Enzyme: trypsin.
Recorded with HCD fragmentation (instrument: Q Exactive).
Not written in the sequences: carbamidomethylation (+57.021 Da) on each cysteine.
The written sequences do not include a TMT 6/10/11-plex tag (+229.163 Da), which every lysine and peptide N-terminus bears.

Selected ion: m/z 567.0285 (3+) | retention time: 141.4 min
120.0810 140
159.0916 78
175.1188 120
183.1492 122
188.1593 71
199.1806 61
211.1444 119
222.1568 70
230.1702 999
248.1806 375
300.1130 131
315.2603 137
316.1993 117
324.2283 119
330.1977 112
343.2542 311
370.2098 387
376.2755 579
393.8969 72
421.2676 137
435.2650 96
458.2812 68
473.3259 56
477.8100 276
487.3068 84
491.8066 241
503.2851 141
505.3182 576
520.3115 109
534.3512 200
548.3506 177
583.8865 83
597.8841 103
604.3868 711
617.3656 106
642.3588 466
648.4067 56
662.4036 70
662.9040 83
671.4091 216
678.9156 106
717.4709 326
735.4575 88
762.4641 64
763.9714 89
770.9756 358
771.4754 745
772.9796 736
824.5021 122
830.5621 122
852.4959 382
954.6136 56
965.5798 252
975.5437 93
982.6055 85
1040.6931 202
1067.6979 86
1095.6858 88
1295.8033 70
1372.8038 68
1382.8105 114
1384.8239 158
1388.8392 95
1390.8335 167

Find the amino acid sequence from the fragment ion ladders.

The precursor sits at m/z 567.0285 with charge 3+, so the neutral mass is 1698.064 Da.

We read the y series from the C-terminus, starting from water plus a proton (19.018):
y1 376.2755: +357.2577 = K(+229.16)
y2 505.3182: +129.0427 = E
y3 604.3868: +99.0686 = V
y4 717.4709: +113.0841 = L/I
y5 830.5621: +113.0912 = L/I
y7 1040.6931: +210.1310 = a gap that could be L/I + P
Remaining mass between the last y ion and MH+: 658.38 = residues not identified by this step

b ions read from the N-terminal end; the starting point is a proton (1.007):
b1 343.2542: +342.2469 = L/I with the terminal +229.16
b2 503.2851: +160.0309 = C(+57.02)
b? 982.6055: +479.3204 = residues not identified by this step
b? 1095.6858: +113.0803 = L/I
MH+ minus water minus the last b ion: 585.37 = residues not identified by this step

Given the precursor mass, the b ion at 503.2851 and the y ion at 1040.6931 break bonds that are 156.10 apart: R

These steps get as far as LCR[gap 210.1310]LLVEK, leaving the gaps open. L = Leu or Ile.

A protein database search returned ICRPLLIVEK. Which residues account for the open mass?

PL weighs 210.137, for the gap of 210.1310.
Calculated mass 1698.063 Da; observed 1698.064 Da.

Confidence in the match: 99%
Matched peaks: {"y1": 376.28, "y2": 505.32, "y3": 604.39, "y4": 717.47, "y5": 830.56, "y7": 1040.69, "y9 2+": 678.92, "b1": 343.25, "b2": 503.29, "b3 2+": 330.20, "b5 2+": 435.27, "b6": 982.61, "b6 2+": 491.81, "b7": 1095.69, "b7 2+": 548.35, "b8 2+": 597.88, "b9 2+": 662.40, "y2-H2O": 487.31, "b3-NH3": 642.36, "b4-NH3 2+": 370.21, "b5-NH3": 852.50, "b6-NH3": 965.58, "a1": 315.26, "a6": 954.61, "a7": 1067.70, "internal PL-CO": 183.15, "internal PL": 211.14, "internal PLL": 324.23, "cleaved tag": 230.17, "b9 2+ isotope": 662.90}